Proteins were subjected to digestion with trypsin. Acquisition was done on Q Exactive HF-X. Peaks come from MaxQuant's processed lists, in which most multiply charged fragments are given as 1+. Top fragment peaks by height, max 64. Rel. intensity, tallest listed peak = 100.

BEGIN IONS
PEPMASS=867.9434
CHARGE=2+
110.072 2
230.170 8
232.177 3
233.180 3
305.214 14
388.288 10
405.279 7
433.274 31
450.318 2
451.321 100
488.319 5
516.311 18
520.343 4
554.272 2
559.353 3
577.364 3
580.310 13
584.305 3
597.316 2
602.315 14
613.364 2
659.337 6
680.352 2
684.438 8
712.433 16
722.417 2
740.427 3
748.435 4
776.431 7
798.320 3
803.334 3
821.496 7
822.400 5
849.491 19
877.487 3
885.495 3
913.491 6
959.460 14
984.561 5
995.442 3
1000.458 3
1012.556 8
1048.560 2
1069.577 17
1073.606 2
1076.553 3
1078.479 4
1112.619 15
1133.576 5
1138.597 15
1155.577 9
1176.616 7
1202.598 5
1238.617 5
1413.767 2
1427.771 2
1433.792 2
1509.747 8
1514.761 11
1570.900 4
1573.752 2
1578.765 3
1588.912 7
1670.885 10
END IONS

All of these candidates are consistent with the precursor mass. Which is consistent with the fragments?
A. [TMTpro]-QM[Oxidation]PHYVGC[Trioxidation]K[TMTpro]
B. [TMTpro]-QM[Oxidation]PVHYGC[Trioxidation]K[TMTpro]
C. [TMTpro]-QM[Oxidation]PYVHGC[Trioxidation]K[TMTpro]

B
Looking at matched b and y ions, we get 8 for A, 12 for B and 8 for C.

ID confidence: 90%
Fragment assignments:
y1	451.32
b1	433.27
b5-CH4SO	849.49
b2-CH4SO	516.31
b7-CH4SO	1069.58
b4-CH4SO	712.43
y5	959.46
intact tag	305.21
y2	602.32
b2	580.31
y7	1155.58
b6-CH4SO	1012.56
a1	405.28
b4	776.43
y3	659.34
b5	913.49
b7	1133.58
y4	822.40
y8-CH4SO	1238.62
a4	748.44
y2-H2O	584.31
a5	885.50
b6	1076.55
b3-CH4SO	613.36
PVHYG internal	554.27
immonium H	110.07
a6	1048.56